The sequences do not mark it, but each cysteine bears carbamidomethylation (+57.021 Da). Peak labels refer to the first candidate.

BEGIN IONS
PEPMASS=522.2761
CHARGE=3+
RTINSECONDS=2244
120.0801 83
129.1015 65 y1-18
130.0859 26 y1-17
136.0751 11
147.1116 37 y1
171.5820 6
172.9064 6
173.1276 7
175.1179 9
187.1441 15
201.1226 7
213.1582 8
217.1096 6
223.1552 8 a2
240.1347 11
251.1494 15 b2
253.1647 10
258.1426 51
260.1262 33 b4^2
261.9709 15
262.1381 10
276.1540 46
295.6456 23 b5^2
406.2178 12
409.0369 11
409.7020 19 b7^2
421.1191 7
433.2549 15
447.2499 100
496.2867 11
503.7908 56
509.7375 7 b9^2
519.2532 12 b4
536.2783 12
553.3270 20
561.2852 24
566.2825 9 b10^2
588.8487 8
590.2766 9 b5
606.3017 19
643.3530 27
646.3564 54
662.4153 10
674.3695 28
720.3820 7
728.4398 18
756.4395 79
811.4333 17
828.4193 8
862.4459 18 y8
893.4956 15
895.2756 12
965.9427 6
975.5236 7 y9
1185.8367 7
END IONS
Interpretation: HLMHALDAEISSIK (prob. 99%)
Mods: none | Molecular formula: C68H113N19O21S | Theoretical neutral mass: 1563.8079 Da | Precursor error: -0.9 ppm | Cleavages seen: 8 of 13 | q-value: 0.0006 | Organism: Caenorhabditis elegans | Measured neutral mass: 1563.806 Da

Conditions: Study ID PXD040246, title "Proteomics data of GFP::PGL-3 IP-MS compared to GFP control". Species of origin: Caenorhabditis elegans. The sample: material: embryos; treatment: heat stress (26 °C); extract: GFP-Trap immunoprecipitation. Protease used: trypsin. Data were collected with HCD fragmentation on Orbitrap Exploris 480.